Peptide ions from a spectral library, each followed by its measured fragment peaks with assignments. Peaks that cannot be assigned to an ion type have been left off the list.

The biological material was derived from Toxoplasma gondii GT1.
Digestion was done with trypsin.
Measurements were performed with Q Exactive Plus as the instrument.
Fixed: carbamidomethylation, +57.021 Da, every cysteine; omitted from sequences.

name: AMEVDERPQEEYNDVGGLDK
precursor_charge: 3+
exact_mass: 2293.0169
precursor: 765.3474
mz_array: [175.090, 201.123, 203.085, 226.117, 229.117, 230.077, 240.097, 258.108, 261.090, 262.139, 332.127, 343.161, 375.225, 432.247, 489.267, 588.334, 703.359, 810.387, 817.404, 866.393, 874.905, 932.418, 980.463, 981.956, 1037.470, 1046.476]
intensity_array: [100, 16, 63, 6, 6, 21, 12, 5, 11, 24, 34, 6, 5, 10, 34, 45, 11, 11, 18, 11, 65, 78, 12, 54, 25, 79]
assignment: ["a2", "int(EV-CO)", "b2", "int(PQ)", "int(EV)", "int(ND)", "int(QE-H2O)", "int(QE)", "int(ME)", "y2", "b3", "int(GGLD)", "y3", "y4", "y5", "y6", "y7", "y14^2", "y8", "y15-NH3^2", "y15^2", "y16^2", "y9", "y17^2", "y18-H2O^2", "y18^2"]
Confidence in the match: 99%

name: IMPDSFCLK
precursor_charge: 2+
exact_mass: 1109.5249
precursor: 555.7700
mz_array: [84.081, 86.097, 104.053, 120.081, 129.102, 130.086, 133.043, 147.112, 185.092, 213.086, 217.136, 245.131, 260.196, 300.118, 308.107, 420.226, 424.701, 433.706, 447.183, 567.296, 607.214, 654.326, 769.351, 866.405]
intensity_array: [16, 100, 11, 22, 17, 9, 9, 18, 14, 15, 95, 12, 4, 10, 3, 11, 7, 60, 4, 8, 3, 36, 35, 67]
assignment: ["imm. K-NH3", "imm. L/I", "imm. M", "imm. F", "y1-H2O", "y1-NH3", "imm. C(cam)", "y1", "int(PD-CO)", "int(PD)", "a2", "b2", "y2", "int(PDS)", "int(FC)", "y3", "y7-H2O^2", "y7^2", "int(PDSF)", "y4", "int(PDSFC)", "y5", "y6", "y7"]
Confidence in the match: 99%